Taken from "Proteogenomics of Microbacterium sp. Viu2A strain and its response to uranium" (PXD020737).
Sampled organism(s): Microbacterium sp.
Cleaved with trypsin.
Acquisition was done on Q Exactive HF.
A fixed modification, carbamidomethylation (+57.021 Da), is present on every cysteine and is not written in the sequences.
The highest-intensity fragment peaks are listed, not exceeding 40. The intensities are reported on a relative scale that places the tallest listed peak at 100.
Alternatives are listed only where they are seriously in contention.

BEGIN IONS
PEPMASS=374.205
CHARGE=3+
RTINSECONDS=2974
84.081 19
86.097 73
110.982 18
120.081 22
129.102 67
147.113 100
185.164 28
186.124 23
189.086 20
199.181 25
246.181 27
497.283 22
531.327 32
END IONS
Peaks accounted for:
147.11	y(1) +K
246.18	y(2) +V
186.12	b(2) +KG
129.10	y(1)-H2O
84.08	imm K-NH3
Call: KGMGRDVMVK
Probability: 90%
Calculated monoisotopic mass: 1119.5893 Da | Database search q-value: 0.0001 | Residues the ladder does not order: K1-G2, M3-M8